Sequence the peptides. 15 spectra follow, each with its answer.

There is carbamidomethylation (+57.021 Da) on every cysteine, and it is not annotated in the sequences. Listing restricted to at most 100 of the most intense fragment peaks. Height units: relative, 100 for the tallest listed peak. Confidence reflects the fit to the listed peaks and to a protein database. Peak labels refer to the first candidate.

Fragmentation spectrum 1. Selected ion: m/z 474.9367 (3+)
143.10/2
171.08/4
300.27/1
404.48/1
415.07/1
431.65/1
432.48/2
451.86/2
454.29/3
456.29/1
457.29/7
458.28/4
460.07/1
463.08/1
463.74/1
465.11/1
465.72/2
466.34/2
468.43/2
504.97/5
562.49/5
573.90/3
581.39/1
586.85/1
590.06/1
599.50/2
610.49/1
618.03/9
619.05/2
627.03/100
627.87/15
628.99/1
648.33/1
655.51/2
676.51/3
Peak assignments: 143.10 = a2, 171.08 = b2, 457.29 = y4-H2O, 465.72 = b9-H2O²⁺, 504.97 = y9²⁺, 562.49 = y10²⁺, 618.03 = y11-H2O²⁺, 627.03 = y11²⁺, 676.51 = y12²⁺
Assignment: AVEDIHGLIQLSK (probable, 90%)
Share of listed intensity explained: 71%; Bonds covered: 4 of 12

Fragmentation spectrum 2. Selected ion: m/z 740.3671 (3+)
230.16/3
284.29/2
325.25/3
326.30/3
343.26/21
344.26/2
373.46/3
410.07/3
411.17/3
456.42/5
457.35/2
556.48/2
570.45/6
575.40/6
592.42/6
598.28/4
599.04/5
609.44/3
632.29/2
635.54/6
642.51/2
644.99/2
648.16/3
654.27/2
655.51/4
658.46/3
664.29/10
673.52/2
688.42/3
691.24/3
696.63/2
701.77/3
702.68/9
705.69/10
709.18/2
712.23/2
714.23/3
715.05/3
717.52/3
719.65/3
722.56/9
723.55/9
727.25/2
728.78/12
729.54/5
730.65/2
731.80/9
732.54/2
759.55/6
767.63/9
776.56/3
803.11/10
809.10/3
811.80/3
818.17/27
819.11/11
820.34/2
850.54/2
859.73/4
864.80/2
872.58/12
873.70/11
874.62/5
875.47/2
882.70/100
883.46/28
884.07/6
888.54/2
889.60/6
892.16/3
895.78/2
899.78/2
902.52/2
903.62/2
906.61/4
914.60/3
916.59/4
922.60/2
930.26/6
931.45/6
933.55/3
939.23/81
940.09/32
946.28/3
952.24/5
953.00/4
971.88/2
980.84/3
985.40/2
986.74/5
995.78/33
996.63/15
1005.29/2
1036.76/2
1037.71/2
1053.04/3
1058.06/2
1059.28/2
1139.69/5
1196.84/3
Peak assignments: 230.16 = b2, 343.26 = b3, 456.42 = b4, 457.35 = b4 13C, 632.29 = y5, 664.29 = y16³⁺, 767.63 = y12²⁺, 818.17 = y13²⁺, 882.70 = y14²⁺, 933.55 = y7, 939.23 = y15²⁺, 995.78 = y16²⁺
Assignment: NDLIETMNNLKDWMKPEK (confident, 99%)
Share of listed intensity explained: 41%; Bonds covered: 7 of 17

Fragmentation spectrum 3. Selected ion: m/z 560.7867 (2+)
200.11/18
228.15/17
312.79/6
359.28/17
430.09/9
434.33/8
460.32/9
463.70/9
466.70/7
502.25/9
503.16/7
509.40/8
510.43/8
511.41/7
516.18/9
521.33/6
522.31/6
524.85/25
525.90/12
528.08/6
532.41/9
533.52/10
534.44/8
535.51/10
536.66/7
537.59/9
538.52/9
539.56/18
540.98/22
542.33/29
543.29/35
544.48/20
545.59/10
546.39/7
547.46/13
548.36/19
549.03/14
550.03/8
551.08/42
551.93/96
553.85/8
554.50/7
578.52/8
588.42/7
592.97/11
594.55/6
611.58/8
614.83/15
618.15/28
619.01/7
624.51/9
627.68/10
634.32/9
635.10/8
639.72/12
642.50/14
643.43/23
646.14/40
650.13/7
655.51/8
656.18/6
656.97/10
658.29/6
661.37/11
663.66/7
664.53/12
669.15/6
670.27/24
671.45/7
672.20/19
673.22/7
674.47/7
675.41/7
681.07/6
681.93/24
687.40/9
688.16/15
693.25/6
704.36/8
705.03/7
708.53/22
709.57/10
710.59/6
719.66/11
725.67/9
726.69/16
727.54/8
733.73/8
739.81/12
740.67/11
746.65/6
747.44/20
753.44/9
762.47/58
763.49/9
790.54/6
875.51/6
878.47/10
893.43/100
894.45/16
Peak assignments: 200.11 = a2, 228.15 = b2, 359.28 = b3, 434.33 = y4, 460.32 = b4, 547.46 = y5, 551.93 = precursor-H2O²⁺, 661.37 = y6, 670.27 = b6-NH3, 671.45 = b6-NH3 13C, 687.40 = b6, 762.47 = y7, 763.49 = y7 13C, 875.51 = y8-H2O, 893.43 = y8, 894.45 = y8 13C
Assignment: NLMTNIETGK (confident, 99%)
Share of listed intensity explained: 30%; Bonds covered: 5 of 9

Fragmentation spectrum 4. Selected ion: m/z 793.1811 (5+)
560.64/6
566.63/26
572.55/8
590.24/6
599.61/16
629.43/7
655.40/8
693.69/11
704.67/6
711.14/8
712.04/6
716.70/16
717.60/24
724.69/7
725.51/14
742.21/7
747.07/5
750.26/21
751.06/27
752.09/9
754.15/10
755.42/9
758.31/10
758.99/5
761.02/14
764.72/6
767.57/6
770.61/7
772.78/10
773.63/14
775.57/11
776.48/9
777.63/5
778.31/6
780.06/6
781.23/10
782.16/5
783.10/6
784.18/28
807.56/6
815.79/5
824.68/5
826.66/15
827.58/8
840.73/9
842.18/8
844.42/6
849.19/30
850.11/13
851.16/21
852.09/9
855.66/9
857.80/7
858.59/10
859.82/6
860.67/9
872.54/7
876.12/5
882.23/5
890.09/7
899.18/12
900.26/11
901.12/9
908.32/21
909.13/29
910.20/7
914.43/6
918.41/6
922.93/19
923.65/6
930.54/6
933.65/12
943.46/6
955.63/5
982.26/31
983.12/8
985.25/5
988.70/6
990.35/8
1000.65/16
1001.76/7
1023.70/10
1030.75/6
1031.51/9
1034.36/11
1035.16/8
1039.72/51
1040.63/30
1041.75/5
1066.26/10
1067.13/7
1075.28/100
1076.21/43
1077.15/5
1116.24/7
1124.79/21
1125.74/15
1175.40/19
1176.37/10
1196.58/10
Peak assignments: 590.24 = b5, 751.06 = b14²⁺, 982.26 = b27³⁺ or y17²⁺, 1000.65 = b19²⁺, 1039.72 = y18²⁺, 1075.28 = y19²⁺, 1124.79 = y20²⁺, 1175.40 = y21²⁺
Assignment: FQNAEAGNKPDNVDITVADFDGVLYHISNPNDEKSK (probable, 90%)
Share of listed intensity explained: 22%; Bonds covered: 7 of 35

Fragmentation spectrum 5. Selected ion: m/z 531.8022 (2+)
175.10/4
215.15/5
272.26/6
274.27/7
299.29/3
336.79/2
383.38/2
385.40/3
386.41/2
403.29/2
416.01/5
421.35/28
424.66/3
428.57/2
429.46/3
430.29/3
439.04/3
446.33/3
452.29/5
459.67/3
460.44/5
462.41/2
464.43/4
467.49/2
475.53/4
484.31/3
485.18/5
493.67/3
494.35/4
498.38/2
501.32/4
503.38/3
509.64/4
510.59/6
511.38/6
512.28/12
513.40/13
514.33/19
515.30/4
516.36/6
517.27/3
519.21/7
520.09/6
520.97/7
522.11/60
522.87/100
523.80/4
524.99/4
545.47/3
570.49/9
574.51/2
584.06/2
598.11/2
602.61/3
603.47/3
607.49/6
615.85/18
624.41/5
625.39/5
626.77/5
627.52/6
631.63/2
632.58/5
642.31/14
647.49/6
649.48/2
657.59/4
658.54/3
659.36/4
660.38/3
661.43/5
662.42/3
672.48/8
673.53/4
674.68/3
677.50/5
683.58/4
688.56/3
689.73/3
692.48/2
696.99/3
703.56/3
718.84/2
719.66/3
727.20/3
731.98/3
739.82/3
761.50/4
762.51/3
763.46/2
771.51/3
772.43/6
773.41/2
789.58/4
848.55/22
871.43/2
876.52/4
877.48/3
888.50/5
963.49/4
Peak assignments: 175.10 = y1, 215.15 = b2, 403.29 = y3-H2O, 421.35 = y3, 512.28 = b5-NH3, 522.87 = precursor-H2O²⁺, 624.41 = b6-H2O, 625.39 = b6-NH3, 642.31 = b6, 647.49 = y5, 772.43 = b7-NH3, 773.41 = b7-NH3 13C, 848.55 = y7, 888.50 = b8
Assignment: VDSNLLFVR (confident, 99%)
Share of listed intensity explained: 34%; Bonds covered: 4 of 8

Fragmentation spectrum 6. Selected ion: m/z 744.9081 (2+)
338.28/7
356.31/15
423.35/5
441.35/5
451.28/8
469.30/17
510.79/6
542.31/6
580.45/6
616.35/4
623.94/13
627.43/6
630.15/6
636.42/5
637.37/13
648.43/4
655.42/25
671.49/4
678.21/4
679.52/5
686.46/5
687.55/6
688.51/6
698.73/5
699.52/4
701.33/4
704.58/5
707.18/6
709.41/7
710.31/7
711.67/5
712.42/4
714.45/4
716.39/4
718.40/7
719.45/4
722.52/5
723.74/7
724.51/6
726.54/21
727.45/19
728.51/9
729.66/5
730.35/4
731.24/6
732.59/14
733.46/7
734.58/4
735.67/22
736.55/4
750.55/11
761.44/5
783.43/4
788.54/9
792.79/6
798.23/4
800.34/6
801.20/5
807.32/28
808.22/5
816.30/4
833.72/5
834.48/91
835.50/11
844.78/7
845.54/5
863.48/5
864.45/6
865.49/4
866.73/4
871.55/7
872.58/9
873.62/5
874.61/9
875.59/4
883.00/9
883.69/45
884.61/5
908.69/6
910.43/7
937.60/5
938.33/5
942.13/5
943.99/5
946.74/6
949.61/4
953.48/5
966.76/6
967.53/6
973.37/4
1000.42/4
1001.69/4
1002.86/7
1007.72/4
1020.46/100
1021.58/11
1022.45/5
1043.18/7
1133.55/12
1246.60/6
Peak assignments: 338.28 = b3-H2O, 356.31 = b3, 441.35 = a4, 451.28 = b4-H2O, 469.30 = b4, 623.94 = y10²⁺, 627.43 = a5, 637.37 = b5-H2O, 655.42 = b5, 735.67 = precursor-H2O²⁺, 834.48 = y7, 835.50 = y7 13C, 953.48 = b8, 1020.46 = y8, 1021.58 = y8 13C, 1133.55 = y9, 1246.60 = y10
Assignment: EILIWPSNFEIK (probable, 90%)
Share of listed intensity explained: 40%; Bonds covered: 5 of 11

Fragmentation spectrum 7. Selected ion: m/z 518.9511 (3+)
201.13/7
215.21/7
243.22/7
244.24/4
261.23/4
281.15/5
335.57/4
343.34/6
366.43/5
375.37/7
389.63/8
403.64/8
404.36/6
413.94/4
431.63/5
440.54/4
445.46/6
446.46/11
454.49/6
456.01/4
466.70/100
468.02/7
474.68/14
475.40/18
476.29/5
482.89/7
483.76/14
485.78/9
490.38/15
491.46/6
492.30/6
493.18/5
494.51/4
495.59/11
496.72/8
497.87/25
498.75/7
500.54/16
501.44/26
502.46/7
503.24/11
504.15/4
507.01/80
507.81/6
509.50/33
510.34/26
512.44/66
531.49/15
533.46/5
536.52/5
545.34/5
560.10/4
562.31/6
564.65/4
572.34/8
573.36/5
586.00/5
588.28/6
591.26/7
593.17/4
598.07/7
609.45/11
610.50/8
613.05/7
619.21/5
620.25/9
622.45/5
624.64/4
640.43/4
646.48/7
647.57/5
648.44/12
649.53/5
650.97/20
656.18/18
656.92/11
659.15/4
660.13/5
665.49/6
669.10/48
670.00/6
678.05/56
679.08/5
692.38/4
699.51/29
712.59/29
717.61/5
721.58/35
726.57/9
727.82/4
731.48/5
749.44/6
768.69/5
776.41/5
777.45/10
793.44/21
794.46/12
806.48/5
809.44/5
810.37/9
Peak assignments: 201.13 = b2, 403.64 = b8²⁺, 490.38 = y4, 491.46 = y4 13C, 591.26 = y5, 622.45 = b6, 648.44 = y6, 669.10 = y13-H2O²⁺, 678.05 = y13²⁺, 721.58 = y14²⁺, 749.44 = y7, 806.48 = b8
Assignment: LSGQVHALTGTFAPR (confident, 99%)
Share of listed intensity explained: 17%; Bonds covered: 7 of 14

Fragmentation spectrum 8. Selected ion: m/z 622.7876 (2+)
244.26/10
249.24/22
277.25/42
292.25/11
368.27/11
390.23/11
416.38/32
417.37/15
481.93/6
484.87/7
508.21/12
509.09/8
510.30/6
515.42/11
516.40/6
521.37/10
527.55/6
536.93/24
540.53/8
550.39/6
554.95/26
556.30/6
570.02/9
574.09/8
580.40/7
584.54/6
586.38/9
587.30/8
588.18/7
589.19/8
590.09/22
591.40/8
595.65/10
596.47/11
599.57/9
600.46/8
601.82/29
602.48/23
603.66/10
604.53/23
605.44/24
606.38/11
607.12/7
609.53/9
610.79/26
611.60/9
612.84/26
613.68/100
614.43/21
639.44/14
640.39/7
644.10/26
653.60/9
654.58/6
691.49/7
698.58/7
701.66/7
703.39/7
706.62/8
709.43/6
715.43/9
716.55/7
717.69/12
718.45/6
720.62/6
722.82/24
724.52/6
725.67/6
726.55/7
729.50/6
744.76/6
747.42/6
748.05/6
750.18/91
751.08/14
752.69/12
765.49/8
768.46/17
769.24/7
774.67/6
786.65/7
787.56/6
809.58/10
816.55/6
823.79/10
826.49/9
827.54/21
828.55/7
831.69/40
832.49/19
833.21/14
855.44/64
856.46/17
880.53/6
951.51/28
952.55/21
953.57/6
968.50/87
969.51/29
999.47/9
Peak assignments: 249.24 = a2, 277.25 = b2, 390.23 = b3, 613.68 = precursor-H2O²⁺, 639.44 = y5, 640.39 = y5 13C, 768.46 = y6, 855.44 = y7, 856.46 = y7 13C, 951.51 = y8-NH3, 952.55 = y8-NH3 13C, 968.50 = y8, 969.51 = y8 13C
Assignment: FEISEEEYAK (confident, 99%)
Share of listed intensity explained: 30%; Bonds covered: 4 of 9

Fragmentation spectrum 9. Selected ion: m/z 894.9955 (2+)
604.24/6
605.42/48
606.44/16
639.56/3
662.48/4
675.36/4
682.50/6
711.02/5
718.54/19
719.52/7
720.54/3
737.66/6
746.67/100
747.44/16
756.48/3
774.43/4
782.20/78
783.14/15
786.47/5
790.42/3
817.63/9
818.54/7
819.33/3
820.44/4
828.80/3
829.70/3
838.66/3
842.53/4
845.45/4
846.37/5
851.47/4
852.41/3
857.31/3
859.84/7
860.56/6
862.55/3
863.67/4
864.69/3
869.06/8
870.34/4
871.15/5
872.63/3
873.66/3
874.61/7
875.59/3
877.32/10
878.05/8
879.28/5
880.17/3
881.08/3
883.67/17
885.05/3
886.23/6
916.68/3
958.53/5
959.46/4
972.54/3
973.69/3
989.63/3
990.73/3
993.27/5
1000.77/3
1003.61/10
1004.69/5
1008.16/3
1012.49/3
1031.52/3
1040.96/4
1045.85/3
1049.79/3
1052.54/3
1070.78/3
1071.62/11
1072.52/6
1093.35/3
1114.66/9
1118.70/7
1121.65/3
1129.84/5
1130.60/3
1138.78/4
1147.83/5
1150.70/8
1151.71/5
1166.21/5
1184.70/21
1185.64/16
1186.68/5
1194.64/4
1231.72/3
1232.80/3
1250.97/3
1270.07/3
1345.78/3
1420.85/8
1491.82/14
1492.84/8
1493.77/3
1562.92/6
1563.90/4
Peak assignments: 605.42 = y5, 606.44 = y5 13C, 718.54 = y6, 719.52 = y6 13C, 746.67 = y13²⁺, 782.20 = y14²⁺, 786.47 = b7, 817.63 = y7, 972.54 = b9, 1003.61 = y9, 1004.69 = y9 13C, 1071.62 = b10, 1072.52 = b10 13C, 1150.70 = y10, 1151.71 = y10 13C, 1184.70 = b11, 1185.64 = b11 13C, 1491.82 = y13, 1492.84 = y13 13C, 1562.92 = y14, 1563.90 = y14 13C
Assignment: IIAPDEFDAVIPFTIK (confident, 99%)
Share of listed intensity explained: 52%; Bonds covered: 7 of 15

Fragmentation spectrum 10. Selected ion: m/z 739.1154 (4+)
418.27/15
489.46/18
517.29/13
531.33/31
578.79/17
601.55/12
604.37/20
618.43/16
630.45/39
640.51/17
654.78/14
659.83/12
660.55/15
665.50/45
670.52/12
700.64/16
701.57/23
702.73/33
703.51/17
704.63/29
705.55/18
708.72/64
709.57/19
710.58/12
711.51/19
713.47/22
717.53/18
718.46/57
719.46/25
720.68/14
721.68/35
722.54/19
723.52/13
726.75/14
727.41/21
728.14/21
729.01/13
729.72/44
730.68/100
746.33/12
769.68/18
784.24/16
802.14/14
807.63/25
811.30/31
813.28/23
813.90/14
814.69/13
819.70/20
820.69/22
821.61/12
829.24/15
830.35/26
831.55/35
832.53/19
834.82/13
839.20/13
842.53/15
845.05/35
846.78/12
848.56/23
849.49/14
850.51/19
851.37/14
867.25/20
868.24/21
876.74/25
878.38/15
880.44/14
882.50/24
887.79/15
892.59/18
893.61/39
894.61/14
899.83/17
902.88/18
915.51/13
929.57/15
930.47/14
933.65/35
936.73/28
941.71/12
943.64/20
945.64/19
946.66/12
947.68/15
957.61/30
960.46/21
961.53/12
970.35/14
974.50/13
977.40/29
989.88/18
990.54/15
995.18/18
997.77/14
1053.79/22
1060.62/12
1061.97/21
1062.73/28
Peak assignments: 517.29 = y4, 604.37 = y5, 665.50 = b17³⁺, 708.72 = y12²⁺ or b18³⁺, 718.46 = y6, 719.46 = y6 13C, 831.55 = y7, 832.53 = y7 13C, 893.61 = b23³⁺, 933.65 = b16²⁺, 960.46 = y8, 961.53 = y8 13C, 997.77 = b17²⁺, 1061.97 = b18²⁺
Assignment: VHAEQEEKNTLEETLNQEINSLQEK (confident, 99%)
Share of listed intensity explained: 20%; Bonds covered: 7 of 24

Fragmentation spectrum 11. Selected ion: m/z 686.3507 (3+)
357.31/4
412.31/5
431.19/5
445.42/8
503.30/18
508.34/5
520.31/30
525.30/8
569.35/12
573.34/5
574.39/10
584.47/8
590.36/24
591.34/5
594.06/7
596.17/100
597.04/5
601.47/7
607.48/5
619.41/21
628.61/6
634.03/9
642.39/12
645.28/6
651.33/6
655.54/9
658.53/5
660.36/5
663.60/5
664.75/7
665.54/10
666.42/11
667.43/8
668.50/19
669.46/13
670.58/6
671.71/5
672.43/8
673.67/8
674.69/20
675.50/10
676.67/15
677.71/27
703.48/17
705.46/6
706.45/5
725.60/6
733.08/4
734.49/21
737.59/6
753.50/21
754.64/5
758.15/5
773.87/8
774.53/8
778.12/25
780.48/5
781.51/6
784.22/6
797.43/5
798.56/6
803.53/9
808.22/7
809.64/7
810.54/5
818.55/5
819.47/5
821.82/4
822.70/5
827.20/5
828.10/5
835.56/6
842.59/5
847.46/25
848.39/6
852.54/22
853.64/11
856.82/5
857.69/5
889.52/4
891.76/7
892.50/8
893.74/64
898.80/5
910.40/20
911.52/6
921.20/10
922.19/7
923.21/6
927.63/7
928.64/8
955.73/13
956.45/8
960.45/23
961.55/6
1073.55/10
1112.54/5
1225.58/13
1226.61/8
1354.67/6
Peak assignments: 357.31 = b4, 445.42 = y8²⁺, 503.30 = y4, 520.31 = b10²⁺, 574.39 = y10²⁺, 584.47 = b6, 590.36 = y5, 591.34 = y5 13C, 642.39 = b12²⁺, 666.42 = b7-NH3, 677.71 = b13²⁺, 703.48 = y6, 734.49 = b14²⁺, 737.59 = y13²⁺, 774.53 = y7, 778.12 = b15²⁺, 797.43 = b8, 889.52 = y8, 910.40 = b9, 911.52 = b9 13C, 1354.67 = b13
Assignment: IADGNLVNIEEDALSDIQK (confident, 99%)
Share of listed intensity explained: 26%; Bonds covered: 10 of 18

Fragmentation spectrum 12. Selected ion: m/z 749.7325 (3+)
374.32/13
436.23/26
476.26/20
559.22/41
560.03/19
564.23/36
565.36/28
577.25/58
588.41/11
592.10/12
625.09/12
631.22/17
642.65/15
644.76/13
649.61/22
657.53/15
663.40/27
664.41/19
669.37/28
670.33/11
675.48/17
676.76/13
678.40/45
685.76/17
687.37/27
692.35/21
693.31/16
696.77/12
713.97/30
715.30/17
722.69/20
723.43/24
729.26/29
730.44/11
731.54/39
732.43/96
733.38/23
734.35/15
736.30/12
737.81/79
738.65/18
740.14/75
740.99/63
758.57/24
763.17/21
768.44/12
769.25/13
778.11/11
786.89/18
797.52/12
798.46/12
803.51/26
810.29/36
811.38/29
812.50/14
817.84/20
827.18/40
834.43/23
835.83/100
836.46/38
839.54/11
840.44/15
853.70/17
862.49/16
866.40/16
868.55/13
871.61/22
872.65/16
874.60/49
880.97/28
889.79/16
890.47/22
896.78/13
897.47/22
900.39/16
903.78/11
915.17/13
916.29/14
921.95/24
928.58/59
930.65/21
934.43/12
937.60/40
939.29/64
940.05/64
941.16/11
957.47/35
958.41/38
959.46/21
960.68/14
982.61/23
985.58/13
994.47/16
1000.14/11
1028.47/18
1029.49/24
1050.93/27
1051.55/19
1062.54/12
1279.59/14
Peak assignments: 374.32 = y3, 577.25 = b5, 588.41 = y5, 675.48 = y6, 678.40 = b13-H2O²⁺, 687.37 = b13²⁺, 713.97 = b14-H2O²⁺, 732.43 = y7, 733.38 = y7 13C, 758.57 = b15²⁺, 786.89 = b16²⁺, 803.51 = y8, 835.83 = y17²⁺, 871.61 = y18²⁺, 874.60 = y9, 880.97 = b18²⁺, 890.47 = b8, 921.95 = y19²⁺, 928.58 = b19-H2O²⁺ or y10-NH3, 937.60 = b19²⁺, 994.47 = b20²⁺
Assignment: LYQTAPTDPTITAAAGSTLNIK (confident, 99%)
Share of listed intensity explained: 30%; Bonds covered: 12 of 21

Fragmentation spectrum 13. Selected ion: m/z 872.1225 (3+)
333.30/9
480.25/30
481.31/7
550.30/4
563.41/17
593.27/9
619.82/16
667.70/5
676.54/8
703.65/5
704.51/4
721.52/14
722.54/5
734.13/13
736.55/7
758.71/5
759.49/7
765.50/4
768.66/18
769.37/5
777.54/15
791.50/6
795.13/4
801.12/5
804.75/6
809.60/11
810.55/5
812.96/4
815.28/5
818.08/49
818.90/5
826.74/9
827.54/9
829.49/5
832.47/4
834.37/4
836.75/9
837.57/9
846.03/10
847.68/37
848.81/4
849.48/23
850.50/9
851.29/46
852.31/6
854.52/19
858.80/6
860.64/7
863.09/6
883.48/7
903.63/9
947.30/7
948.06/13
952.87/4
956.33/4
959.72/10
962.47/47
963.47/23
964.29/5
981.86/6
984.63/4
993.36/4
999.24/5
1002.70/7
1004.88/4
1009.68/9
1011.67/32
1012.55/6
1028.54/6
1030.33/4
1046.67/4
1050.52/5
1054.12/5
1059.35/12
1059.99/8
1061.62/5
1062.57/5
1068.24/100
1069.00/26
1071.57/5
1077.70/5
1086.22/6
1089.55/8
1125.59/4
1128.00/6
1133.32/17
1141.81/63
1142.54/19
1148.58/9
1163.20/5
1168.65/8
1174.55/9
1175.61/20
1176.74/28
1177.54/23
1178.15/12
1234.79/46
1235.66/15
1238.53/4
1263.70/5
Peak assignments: 333.30 = y3, 480.25 = y4, 481.31 = y4 13C, 563.41 = b10²⁺, 593.27 = y5, 619.82 = b11²⁺, 676.54 = b12²⁺, 721.52 = y6, 722.54 = y6 13C, 734.13 = b13²⁺, 777.54 = b14²⁺, 818.08 = b15-H2O²⁺ or y14-H2O²⁺, 826.74 = b15²⁺ or y14²⁺, 832.47 = y7-NH3, 849.48 = y7, 850.50 = y7 13C, 883.48 = b16²⁺, 962.47 = b9 or y8, 1011.67 = b18²⁺, 1068.24 = b19²⁺, 1141.81 = b20²⁺, 1148.58 = y10, 1234.79 = b22²⁺, 1238.53 = b11, 1263.70 = y11
Assignment: NHIQNAGVQYILDSVIQQLFADK (confident, 99%)
Share of listed intensity explained: 45%; Bonds covered: 11 of 22

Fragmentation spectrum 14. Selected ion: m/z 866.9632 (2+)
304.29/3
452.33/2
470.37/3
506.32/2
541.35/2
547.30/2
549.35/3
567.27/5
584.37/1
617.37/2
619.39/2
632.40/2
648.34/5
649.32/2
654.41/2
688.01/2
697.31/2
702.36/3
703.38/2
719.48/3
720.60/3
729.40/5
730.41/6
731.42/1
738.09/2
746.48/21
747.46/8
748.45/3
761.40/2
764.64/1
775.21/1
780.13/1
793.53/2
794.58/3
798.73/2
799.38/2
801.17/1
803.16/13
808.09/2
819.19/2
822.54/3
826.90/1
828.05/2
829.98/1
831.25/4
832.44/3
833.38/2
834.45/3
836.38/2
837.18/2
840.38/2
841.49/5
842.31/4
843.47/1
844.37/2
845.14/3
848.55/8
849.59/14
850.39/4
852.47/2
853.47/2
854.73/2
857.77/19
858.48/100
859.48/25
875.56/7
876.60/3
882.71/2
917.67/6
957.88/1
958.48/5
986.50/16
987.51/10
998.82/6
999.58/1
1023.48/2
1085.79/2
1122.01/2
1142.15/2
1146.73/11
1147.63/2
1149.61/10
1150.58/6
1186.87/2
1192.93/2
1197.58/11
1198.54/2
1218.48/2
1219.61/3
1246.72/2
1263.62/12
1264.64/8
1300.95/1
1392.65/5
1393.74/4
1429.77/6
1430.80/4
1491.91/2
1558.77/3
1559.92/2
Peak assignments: 304.29 = y2, 452.33 = b4-H2O, 470.37 = b4, 567.27 = b5-NH3, 648.34 = y5, 649.32 = y5 13C, 719.48 = a6, 729.40 = b6-H2O, 730.41 = b6-NH3, 731.42 = b6-NH3 13C, 746.48 = y12²⁺, 747.46 = b6, 748.45 = b6 13C, 803.16 = y13²⁺, 841.49 = y7-NH3, 842.31 = y7-NH3 13C, 857.77 = precursor-H2O²⁺, 858.48 = y7, 859.48 = y7 13C, 875.56 = b7, 876.60 = b7 13C, 986.50 = y8, 987.51 = y8 13C, 1149.61 = y9, 1150.58 = y9 13C, 1263.62 = y10, 1264.64 = y10 13C, 1392.65 = y11, 1393.74 = y11 13C, 1429.77 = b12, 1430.80 = b12 13C, 1558.77 = b13, 1559.92 = b13 13C
Assignment: KLVENYKPLTNEER (confident, 99%)
Share of listed intensity explained: 65%; Bonds covered: 10 of 13

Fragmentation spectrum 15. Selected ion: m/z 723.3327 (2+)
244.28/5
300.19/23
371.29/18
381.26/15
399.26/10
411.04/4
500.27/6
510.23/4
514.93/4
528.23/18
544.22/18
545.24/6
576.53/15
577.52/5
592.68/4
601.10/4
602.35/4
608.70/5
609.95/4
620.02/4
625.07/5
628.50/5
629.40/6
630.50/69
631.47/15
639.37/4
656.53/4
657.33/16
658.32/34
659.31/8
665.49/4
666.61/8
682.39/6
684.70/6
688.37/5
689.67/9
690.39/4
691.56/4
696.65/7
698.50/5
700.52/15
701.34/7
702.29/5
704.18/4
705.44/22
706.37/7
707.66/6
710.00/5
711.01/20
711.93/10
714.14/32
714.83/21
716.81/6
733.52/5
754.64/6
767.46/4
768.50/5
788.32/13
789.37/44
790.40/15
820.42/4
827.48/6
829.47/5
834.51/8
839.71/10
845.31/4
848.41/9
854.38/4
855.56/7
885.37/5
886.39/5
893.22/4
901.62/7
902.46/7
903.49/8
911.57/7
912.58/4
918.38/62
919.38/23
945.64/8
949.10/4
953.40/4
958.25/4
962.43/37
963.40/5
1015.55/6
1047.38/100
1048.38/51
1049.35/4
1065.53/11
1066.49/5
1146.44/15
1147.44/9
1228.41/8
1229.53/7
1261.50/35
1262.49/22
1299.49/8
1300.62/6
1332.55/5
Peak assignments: 300.19 = b3, 371.29 = a4, 381.26 = y3 or b4-H2O, 399.26 = b4, 500.27 = a5, 510.23 = b5-H2O, 528.23 = b5, 544.22 = y4, 545.24 = y4 13C, 639.37 = b6-H2O, 657.33 = b6, 658.32 = y5, 659.31 = y5 13C, 714.14 = precursor-H2O²⁺, 788.32 = b7, 789.37 = y6, 790.40 = y6 13C, 885.37 = b8-NH3, 902.46 = b8, 918.38 = y7, 919.38 = y7 13C, 1047.38 = y8, 1048.38 = y8 13C, 1065.53 = b9, 1066.49 = b9 13C, 1146.44 = y9, 1147.44 = y9 13C, 1228.41 = b10, 1229.53 = b10 13C, 1261.50 = y10, 1262.49 = y10 13C, 1299.49 = b11, 1300.62 = b11 13C, 1332.55 = y11
Assignment: LADVEEMNYYAK (confident, 99%)
Share of listed intensity explained: 56%; Bonds covered: 11 of 11

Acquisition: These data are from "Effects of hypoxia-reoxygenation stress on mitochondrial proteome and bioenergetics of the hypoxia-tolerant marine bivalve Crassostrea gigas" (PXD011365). In terms of species, the sample is from Magallana gigas. Protease used: trypsin. The fragment scans are low resolution (about ±0.5 m/z).